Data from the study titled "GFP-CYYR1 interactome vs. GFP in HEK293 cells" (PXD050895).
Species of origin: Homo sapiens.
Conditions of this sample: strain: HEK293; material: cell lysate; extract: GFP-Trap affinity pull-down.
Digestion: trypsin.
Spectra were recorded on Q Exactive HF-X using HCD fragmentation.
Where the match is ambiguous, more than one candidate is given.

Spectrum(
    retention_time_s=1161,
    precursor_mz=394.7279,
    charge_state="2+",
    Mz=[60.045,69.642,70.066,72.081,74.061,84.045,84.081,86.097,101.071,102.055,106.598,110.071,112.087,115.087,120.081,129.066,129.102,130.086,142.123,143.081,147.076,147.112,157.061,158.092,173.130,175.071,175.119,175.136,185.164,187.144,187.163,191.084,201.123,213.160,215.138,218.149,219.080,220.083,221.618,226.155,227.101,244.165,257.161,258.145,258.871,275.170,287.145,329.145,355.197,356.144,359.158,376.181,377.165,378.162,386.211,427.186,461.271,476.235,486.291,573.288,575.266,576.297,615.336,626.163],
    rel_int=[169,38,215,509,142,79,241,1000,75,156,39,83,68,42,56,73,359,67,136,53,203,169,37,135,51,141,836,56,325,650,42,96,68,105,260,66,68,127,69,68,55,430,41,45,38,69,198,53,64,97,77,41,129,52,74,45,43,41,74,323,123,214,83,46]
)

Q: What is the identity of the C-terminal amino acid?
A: K (lysine).

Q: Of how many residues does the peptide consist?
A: Peptide length = 7 residues.

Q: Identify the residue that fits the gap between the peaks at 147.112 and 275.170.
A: The interval measures 128.058 and matches glutamine (Q), residue mass 128.059.

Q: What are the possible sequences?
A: VLTAEQK
Confidence: fairly confident, 90%

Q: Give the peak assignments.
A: 147.112 is y1, 275.170 is y2, 576.297 is y5, 213.160 is b2, 129.102 is y1-H2O, 130.086 is y1-NH3, 257.161 is y2-H2O, 258.145 is y2-NH3, 185.164 is a2, 386.211 is precursor-NH3^2, 329.145 is AEQ internal, 72.081 is immonium V, 74.061 is immonium T, 84.045 is immonium E-H2O, 84.081 is immonium K-NH3, 86.097 is immonium L/I, 101.071 is immonium Q, 102.055 is immonium E